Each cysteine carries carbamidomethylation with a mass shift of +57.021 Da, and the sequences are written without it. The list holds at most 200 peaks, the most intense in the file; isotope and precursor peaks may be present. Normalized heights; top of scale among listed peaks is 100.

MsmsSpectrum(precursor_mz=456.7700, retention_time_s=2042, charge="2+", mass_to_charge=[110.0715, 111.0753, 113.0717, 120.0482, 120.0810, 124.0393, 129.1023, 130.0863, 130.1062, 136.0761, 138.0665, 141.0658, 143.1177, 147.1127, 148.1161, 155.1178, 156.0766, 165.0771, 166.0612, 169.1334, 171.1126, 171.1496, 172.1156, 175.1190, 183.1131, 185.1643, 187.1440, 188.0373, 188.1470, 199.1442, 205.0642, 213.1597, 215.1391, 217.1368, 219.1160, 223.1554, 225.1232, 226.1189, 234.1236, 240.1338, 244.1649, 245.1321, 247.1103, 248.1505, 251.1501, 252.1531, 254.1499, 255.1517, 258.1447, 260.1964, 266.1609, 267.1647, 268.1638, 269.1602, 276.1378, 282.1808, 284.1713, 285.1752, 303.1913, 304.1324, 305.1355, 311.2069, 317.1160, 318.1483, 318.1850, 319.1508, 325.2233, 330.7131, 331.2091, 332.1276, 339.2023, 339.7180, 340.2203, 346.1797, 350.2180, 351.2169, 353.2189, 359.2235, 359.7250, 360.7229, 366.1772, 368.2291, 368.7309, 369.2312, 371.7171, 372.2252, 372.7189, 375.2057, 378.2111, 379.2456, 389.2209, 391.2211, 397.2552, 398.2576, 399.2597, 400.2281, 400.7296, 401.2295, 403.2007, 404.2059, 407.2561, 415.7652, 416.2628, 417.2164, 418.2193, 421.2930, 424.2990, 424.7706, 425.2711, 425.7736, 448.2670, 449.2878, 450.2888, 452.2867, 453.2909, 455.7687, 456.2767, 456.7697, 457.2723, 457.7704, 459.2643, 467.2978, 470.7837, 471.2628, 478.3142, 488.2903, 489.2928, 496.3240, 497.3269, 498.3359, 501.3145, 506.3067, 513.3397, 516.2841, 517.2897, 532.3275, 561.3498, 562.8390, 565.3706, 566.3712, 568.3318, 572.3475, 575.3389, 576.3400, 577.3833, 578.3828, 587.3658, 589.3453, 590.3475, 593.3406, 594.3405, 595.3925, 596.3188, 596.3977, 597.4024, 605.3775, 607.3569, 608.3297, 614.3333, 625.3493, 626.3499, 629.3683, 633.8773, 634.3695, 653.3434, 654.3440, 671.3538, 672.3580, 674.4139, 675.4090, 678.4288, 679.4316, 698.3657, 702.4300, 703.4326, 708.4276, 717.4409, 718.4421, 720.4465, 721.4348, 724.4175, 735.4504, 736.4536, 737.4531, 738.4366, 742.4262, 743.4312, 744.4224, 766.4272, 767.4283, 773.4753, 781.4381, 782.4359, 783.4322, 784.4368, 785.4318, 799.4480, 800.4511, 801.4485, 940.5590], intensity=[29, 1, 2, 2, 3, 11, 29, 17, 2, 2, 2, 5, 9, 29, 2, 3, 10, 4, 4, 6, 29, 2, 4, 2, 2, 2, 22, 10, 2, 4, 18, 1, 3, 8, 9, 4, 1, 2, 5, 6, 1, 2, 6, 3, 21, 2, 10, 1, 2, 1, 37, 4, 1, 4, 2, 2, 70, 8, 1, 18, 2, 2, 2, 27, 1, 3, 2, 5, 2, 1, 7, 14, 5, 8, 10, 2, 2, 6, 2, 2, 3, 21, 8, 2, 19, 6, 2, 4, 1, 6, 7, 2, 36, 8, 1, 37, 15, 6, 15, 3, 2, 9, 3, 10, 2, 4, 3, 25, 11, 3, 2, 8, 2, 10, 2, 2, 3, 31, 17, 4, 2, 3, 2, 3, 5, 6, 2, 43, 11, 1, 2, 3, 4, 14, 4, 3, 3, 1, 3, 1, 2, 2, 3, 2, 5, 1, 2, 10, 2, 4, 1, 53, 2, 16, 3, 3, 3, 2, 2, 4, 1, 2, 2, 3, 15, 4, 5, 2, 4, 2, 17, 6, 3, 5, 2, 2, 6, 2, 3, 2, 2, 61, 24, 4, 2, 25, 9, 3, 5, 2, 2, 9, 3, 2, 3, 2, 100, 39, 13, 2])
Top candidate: IGM[Oxidation]VVIHK (0.99)
Mods: oxidation on M3; Theoretical neutral mass: 911.5263 Da; Error: -0.9 ppm; Cleavages seen: 7 of 7; Protein match: N(4)-(beta-N-acetylglucosaminyl)-L-asparaginase (AGA, P20933); Observed mass: 911.525 Da; Stretches of unproven order: none
Matched peaks: 799.4480 (y7), 284.1713 (y2), 735.4504 (y7-CH4SO), 595.3925 (y5), 496.3240 (y4), 800.4511 (y7 M+1), 400.2281 (y7 2+), 266.1609 (y2-H2O), 397.2552 (y3), 456.7697 (prec 2+), 110.0715 (H immonium), 129.1023 (y1-H2O), 147.1127 (y1), 171.1126 (b2), 318.1483 (b3), 742.4262 (y6), 424.7706 (prec-CH4SO 2+), 736.4536 (y7-CH4SO M+1), 368.2291 (y7-CH4SO 2+), 251.1501 (IH internal), 371.7171 (y6 2+), 304.1324 (GM[Oxidation]V internal), 205.0642 (GM[Oxidation] internal), 457.2723 (prec 2+ M+1), 130.0863 (y1-NH3), 678.4288 (y6-CH4SO), 596.3977 (y5 M+1), 400.7296 (y7 2+ M+1), 403.2007 (GM[Oxidation]VV internal), 339.7180 (y6-CH4SO 2+), 516.2841 (b5), 801.4485 (y7 M+2), 425.2711 (prec-CH4SO 2+ M+1), 497.3269 (y4 M+1), 452.2867 (b5-CH4SO), 350.2180 (VIH internal), 254.1499 (b3-CH4SO), 417.2164 (b4), 143.1177 (a2), 743.4312 (y6 M+1), 219.1160 (M[Oxidation]V-CO internal), 398.2576 (y3 M+1), 449.2878 (VVIH internal), 285.1752 (y2 M+1), 346.1797 (M[Oxidation]VV internal), 368.7309 (y7-CH4SO 2+ M+1), 389.2209 (a4), 488.2903 (a5), 679.4316 (y6-CH4SO M+1), 379.2456 (y3-H2O), 247.1103 (M[Oxidation]V internal), 401.2295 (y7 2+ M+2), 702.4300 (b7-CH4SO), 340.2203 (y6-CH4SO 2+ M+1), 766.4272 (b7), 478.3142 (y4-H2O), 737.4531 (y7-CH4SO M+2), 457.7704 (prec 2+ M+2), 267.1647 (y2-H2O M+1), 517.2897 (b5 M+1), 199.1442 (VV internal), 172.1156 (b2 M+1), 223.1554 (IH-CO internal), 565.3706 (b6-CH4SO), 319.1508 (b3 M+1), 404.2059 (GM[Oxidation]VV internal M+1), 425.7736 (prec-CH4SO 2+ M+2), 597.4024 (y5 M+2), 703.4326 (b7-CH4SO M+1), 629.3683 (b6), 171.1496 (VV-CO internal), 185.1643 (VI-CO internal), 767.4283 (b7 M+1), 459.2643 (M[Oxidation]VVI internal), 489.2928 (a5 M+1), 305.1355 (GM[Oxidation]V internal M+1), 130.1062 (y1-H2O M+1), 453.2909 (b5-CH4SO M+1), 738.4366 (a7), 252.1531 (IH internal M+1), 418.2193 (b4 M+1), 353.2189 (b4-CH4SO), 450.2888 (VVIH internal M+1), 148.1161 (y1 M+1), 369.2312 (y7-CH4SO 2+ M+2), 566.3712 (b6-CH4SO M+1), 399.2597 (y3 M+2), 111.0753 (H immonium M+1), 213.1597 (VI internal), 255.1517 (b3-CH4SO M+1)

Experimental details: This sample is of Homo sapiens origin. Fragmentation | HCD.